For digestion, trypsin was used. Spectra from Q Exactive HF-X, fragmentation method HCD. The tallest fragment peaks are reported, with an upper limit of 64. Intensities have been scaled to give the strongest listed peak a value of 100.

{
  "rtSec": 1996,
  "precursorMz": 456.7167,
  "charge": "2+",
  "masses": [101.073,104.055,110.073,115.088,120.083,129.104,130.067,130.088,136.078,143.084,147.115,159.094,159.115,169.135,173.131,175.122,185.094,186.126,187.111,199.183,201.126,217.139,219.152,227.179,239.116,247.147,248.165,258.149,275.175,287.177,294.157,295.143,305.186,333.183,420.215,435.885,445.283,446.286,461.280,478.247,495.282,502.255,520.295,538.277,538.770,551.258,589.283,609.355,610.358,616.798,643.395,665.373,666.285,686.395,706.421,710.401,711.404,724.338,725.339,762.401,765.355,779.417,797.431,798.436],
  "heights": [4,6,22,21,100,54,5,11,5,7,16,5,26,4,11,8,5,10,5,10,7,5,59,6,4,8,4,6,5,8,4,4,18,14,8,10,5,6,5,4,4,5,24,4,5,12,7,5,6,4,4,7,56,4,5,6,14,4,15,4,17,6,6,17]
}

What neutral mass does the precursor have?
Take the m/z, subtract 1.00728, multiply what remains by 2, and you get 911.419 Da.

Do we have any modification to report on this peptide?
Yes, modified as follows: deamidation on N5.

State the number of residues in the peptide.
8 residues.

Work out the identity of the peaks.
immonium M (104.06), immonium F (120.08), y1-H2O (129.10), y1-NH3 (130.09), y1 (147.12), a2 (219.15), b2 (247.15), y2 (248.17), y3-H2O (287.18), y3 (305.19), y4 (420.22), y5 (551.26), y6 (666.29), y7 (765.36)

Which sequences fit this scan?
FVDMN[+0.9840]GTK - almost certain, 99%

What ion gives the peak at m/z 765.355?
The annotation at m/z 765.355 is y7, which stands for the last 7 residues (VDMNGTK), charge 1+.

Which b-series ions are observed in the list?
b2.

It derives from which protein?
Uncharacterized protein (MX635_08855, A0AAW8RBP9, Carnobacterium divergens), residues 128 to 135 (other genes whose proteins hold it: 1).